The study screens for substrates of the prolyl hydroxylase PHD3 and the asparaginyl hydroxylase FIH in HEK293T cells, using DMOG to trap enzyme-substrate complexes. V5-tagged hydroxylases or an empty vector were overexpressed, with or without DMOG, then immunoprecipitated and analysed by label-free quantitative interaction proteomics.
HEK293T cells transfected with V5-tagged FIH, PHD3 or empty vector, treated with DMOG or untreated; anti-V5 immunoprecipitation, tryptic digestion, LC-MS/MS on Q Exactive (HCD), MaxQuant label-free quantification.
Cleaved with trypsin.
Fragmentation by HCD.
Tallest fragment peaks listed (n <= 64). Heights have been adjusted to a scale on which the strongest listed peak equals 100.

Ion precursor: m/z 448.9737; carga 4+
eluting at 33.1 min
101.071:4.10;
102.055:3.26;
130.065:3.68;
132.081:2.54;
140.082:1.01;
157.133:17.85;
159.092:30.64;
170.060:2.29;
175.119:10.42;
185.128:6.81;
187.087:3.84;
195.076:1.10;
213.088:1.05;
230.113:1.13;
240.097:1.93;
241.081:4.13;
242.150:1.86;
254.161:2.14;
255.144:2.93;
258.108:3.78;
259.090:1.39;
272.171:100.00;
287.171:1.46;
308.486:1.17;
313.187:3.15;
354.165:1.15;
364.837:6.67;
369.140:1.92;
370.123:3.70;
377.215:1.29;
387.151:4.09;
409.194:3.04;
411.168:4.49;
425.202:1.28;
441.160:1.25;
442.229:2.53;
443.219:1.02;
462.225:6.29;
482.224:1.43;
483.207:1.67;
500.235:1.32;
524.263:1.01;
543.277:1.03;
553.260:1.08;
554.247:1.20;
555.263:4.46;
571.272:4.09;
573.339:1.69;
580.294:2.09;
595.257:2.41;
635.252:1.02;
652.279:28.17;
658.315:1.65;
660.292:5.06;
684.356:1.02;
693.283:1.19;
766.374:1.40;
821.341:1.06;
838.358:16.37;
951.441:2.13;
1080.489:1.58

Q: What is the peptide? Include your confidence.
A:
* ALQEELWGGEHRDPR (confidence 0.99)

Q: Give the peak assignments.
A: imm Q = 101.071; imm E = 102.055; a2+ = 157.133; imm W = 159.092; y1+ = 175.119; b2+ = 185.128; DP internal = 213.088; QE-CO internal = 230.113; QE-H2O internal = 240.097; EE-H2O internal = 241.081; LQ internal = 242.150; y2-H2O+ = 254.161; y2-NH3+ = 255.144; QE internal = 258.108; EE internal = 259.090; y2+ = 272.171; y8+++ = 308.486; b3+ = 313.187; QEE-H2O internal = 369.140; QEE internal = 387.151; HRD internal = 409.194; b4-NH3+ = 425.202; b4+ = 442.229; y8++ = 462.225; LQEE internal = 500.235; a5+ = 543.277; b5-H2O+ = 553.260; b5-NH3+ = 554.247; y9++ = 555.263; b5+ = 571.272; b6+ = 684.356

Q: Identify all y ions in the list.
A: y1, y2, y8 and y9.

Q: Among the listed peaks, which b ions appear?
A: b2, b3, b4, b5 and b6.